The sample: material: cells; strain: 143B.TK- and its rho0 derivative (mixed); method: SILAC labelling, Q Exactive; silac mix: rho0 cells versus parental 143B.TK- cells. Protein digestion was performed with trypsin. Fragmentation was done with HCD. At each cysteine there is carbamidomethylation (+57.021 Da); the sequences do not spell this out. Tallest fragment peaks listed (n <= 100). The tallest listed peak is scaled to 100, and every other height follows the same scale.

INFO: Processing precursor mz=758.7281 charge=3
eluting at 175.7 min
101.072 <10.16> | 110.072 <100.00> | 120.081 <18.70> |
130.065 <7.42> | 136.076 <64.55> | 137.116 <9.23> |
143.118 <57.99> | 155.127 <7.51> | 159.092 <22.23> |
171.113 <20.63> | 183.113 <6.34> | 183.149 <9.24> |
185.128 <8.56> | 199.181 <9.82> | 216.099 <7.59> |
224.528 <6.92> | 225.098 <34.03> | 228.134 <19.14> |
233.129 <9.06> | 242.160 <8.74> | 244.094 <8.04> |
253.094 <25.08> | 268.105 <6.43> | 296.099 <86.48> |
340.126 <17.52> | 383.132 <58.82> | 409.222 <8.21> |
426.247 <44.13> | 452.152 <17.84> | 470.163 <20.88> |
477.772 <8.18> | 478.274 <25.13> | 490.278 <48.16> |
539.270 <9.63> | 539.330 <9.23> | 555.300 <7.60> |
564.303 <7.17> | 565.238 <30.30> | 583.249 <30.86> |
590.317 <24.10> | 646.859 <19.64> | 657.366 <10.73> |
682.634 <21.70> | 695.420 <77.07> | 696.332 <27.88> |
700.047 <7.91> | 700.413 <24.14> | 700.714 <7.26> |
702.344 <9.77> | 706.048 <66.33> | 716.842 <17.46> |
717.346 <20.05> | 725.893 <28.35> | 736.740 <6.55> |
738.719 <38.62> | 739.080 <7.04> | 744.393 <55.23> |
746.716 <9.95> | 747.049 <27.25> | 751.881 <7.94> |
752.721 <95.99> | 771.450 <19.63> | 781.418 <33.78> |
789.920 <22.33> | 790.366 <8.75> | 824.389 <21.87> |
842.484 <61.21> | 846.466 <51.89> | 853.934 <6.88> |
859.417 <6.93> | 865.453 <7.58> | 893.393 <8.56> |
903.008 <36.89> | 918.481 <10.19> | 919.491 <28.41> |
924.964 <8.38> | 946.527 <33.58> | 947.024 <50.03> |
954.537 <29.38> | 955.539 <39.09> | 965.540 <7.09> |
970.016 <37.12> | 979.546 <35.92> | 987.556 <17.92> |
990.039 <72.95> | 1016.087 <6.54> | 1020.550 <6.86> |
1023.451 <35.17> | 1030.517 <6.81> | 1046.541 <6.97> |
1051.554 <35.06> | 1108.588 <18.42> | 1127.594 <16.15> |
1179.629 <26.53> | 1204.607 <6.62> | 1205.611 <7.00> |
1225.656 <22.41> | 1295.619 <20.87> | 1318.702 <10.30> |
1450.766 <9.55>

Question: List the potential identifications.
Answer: [Carbamyl]-DHSSLLQGTLAEHFGVLPGPR (very strong)

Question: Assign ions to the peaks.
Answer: 110.072 is immonium H | 752.721 is p-H2O+++ | 296.099 is b2 | 695.420 is y7 | 990.039 is y19++ | 706.048 is y20+++ | 842.484 is y8 | 383.132 is b3 | 846.466 is y16++ | 947.024 is y18++ M+1 | 490.278 is y9++ | 426.247 is y4 | 903.008 is y17++ | 979.546 is y9 | 225.098 is HS internal | 781.418 is y15-NH3++ | 946.527 is y18++ | 583.249 is b5 | 565.238 is b5-H2O | 725.893 is y14++ | 696.332 is b6 | 1179.629 is y11 | 590.317 is y11++ | 789.920 is y15++ | 824.389 is b7 | 470.163 is b4 | 1295.619 is b12 | 717.346 is b13++ M+1 | 646.859 is y12++ | 120.081 is immonium F | 1108.588 is y10 | 452.152 is b4-H2O | 716.842 is b13++ | 101.072 is immonium Q | 539.270 is b10-H2O++ | 1450.766 is y14 | 539.330 is y5 | 185.128 is LA internal | 924.964 is b17++ | 409.222 is y4-NH3 | 859.417 is b16-H2O++ | 268.105 is a2